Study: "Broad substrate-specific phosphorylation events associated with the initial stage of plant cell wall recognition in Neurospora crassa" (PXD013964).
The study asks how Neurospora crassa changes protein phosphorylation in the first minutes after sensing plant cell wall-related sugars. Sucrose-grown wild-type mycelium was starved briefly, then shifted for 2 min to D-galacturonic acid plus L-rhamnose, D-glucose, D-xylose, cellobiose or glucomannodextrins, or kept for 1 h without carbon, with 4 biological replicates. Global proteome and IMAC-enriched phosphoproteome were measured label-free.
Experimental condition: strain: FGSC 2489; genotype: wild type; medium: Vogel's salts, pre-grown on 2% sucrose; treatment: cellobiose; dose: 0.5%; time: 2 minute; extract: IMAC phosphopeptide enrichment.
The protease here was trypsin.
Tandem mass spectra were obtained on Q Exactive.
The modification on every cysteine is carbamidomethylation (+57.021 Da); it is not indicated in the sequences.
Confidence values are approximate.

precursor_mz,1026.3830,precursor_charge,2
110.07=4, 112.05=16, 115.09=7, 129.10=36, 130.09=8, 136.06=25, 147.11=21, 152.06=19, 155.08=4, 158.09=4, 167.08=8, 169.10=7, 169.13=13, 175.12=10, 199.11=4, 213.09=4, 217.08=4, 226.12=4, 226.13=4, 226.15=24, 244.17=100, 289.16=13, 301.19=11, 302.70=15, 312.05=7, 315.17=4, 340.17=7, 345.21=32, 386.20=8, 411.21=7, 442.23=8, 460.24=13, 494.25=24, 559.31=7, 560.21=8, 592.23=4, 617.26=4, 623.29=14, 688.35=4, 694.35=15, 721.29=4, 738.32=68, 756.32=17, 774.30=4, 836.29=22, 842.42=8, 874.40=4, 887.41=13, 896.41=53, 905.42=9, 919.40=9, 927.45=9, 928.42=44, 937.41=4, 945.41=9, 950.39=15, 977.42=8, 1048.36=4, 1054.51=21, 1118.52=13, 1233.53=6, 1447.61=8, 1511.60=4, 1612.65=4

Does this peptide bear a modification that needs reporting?
Yes. Modification list: phosphorylation on S1, phosphorylation on T5 and oxidation on M11.

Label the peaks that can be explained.
244.17: y2, 129.10: y1-H2O, 345.21: y3, 226.15: y2-H2O, 836.29: b7-H3PO4, 147.11: y1, 1054.51: y10-CH4SO, 1118.52: y10, 460.24: y4, 842.42: y8-CH4SO, 130.09: y1-NH3, 560.21: b10-H3PO4^2+, 442.23: y4-H2O, 559.31: y5, 411.21: b4-H3PO4, 340.17: b3-H3PO4, 1233.53: y11, 688.35: y6, 226.13: b2-H3PO4, 592.23: b5-H3PO4, 1048.36: b9-H3PO4, 617.26: y11^2+

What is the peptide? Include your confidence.
S(ph)RNAT(ph)EDPDAM(ox)EVDTPK [99%]

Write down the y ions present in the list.
y1, y2, y3, y4, y5, y6, y10 and y11.